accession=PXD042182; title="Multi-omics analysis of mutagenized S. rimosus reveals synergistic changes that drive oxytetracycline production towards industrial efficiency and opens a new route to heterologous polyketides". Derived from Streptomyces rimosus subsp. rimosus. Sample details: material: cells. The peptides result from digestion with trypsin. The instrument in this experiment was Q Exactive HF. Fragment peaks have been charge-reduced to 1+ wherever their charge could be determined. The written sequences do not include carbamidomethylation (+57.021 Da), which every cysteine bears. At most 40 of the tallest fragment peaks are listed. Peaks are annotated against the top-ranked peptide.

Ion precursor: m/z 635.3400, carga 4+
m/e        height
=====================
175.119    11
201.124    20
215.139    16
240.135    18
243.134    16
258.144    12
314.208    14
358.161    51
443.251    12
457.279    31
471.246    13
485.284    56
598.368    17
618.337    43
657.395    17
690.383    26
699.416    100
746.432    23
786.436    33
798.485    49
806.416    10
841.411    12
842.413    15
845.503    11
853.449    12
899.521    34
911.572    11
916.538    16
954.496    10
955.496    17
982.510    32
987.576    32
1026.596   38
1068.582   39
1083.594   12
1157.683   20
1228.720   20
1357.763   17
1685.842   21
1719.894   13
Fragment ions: y(6) at 618.337 | y(10) at 987.576 | b(6) at 690.383 | y(7) at 746.432 | y(12) at 1157.683 | y(13) at 1228.720 | y(14) at 1357.763 | y(9) at 916.538 | b(7) at 853.449 | y(8) at 845.503 | y(1) at 175.119
Putative IDs: {"KIYDAVYEAQEAGIAAVKPGAAFR": "high"}
Modified residues: none; Chemical formula: C116H180N30O34; Precursor mass error: +1.2 ppm; Explained intensity: 24%; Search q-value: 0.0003; Taxon: Streptomyces rimosus; Neutral mass: 2537.331 Da; Stretches of unproven order: K1-V6, E8-Q10, G13-I14, P19-F23